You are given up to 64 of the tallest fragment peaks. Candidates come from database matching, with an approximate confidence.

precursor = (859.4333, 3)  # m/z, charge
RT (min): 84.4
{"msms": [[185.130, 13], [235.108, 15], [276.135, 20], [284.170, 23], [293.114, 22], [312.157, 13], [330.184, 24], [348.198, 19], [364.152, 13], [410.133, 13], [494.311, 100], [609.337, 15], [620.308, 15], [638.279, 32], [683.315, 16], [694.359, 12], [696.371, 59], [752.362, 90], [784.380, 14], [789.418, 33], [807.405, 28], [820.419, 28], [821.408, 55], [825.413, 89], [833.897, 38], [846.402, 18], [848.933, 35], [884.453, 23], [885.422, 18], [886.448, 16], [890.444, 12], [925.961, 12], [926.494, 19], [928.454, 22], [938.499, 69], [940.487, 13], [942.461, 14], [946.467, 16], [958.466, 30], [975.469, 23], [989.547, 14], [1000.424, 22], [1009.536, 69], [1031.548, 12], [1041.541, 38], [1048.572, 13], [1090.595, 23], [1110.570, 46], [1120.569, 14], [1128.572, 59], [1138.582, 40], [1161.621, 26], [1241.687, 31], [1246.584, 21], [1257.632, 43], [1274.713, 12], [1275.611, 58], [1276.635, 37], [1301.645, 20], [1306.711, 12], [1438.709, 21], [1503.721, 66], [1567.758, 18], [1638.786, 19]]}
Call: FSLLSQHDISFYEALESDPLHK (prob. 99%)
Modified residues: none | Molecular formula: C118H174N28O37 | Matched intensity: 50% | Cleavages seen: 14 of 21 | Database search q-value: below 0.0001 | Protein match: 2',5'-phosphodiesterase 12 (PDE12, Q6L8Q7) | Position in protein: 391-412 | Protein's organism: Homo sapiens | Measured neutral mass: 2575.278 Da
Fragment annotation: 494.311 y4+, 825.413 y7+, 938.499 y8+, 1009.536 y9+, 696.371 y6+, 1128.572 b10+, 1110.570 b10-H2O+, 1257.632 b11-H2O+, 1138.582 y10+, 1041.541 b9+, 807.405 y7-H2O+, 330.184 b3-H2O+, 975.469 b17-H2O++, 284.170 y2+, 293.114 int(YE), 928.454 b8+, 1438.709 b12+, 1301.645 y11+, 348.198 b3+, 1638.786 b14+, 1567.758 b13+, 235.108 b2+, 609.337 y5+, 784.380 b13++, 1120.569 y10-H2O+, 364.152 int(YEA), 185.130 int(AL)

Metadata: The sample was obtained from Homo sapiens. Sample details: strain: HEK293T; material: cells; genotype: overexpression of Flag-tagged human RIPK1; treatment: anti-Flag pull-down of Flag-RIPK1; extract: anti-Flag immunoprecipitate, in-gel tryptic digest. Peptides were produced with trypsin as the protease. Acquisition details: instrument Orbitrap Fusion, fragmentation HCD.